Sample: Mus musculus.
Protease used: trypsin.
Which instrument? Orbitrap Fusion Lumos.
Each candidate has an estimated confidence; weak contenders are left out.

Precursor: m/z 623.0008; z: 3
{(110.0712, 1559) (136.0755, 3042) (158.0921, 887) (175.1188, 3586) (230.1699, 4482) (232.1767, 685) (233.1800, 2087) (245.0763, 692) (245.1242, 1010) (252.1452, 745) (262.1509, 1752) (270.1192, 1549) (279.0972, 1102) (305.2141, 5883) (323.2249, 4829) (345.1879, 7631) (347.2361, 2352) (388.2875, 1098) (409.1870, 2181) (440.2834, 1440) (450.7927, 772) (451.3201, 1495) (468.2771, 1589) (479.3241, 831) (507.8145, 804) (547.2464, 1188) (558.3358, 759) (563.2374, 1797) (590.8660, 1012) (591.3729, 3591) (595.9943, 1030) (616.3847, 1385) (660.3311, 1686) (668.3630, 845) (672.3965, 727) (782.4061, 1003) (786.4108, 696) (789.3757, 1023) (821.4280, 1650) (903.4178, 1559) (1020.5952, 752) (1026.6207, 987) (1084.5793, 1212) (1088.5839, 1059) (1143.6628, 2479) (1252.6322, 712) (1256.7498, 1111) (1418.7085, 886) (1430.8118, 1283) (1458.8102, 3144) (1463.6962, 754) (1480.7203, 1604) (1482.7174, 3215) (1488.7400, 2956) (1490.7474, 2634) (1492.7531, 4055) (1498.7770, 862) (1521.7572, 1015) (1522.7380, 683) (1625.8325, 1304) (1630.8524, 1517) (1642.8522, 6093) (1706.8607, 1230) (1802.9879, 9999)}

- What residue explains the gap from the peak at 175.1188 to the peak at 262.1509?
  gap=87.0321; residue=serine (S); residue mass=87.0320

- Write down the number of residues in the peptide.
  Residues: 10.

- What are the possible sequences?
  (tmtpro)-YK(tmtpro)NELSDM(ox)SR
Confidence in the match: 99%

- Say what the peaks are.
  * 136.08 = immonium Y
* 158.09 = y1-NH3
* 175.12 = y1
* 245.12 = y2-NH3
* 262.15 = y2
* 305.21 = cleaved tag
* 345.19 = y3-CH4SO
* 409.19 = y3
* 440.28 = a1
* 450.79 = b2++
* 468.28 = b1
* 507.81 = b3++
* 547.25 = y5-CH4SO
* 660.33 = y6-CH4SO
* 672.40 = b6++
* 789.38 = y7-CH4SO
* 903.42 = y8-CH4SO
* 1143.66 = b4
* 1256.75 = b5
* 1430.81 = a7
* 1458.81 = b7

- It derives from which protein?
  Huntingtin-interacting protein 1 (Hip1, Q8VD75), residues 117 to 126.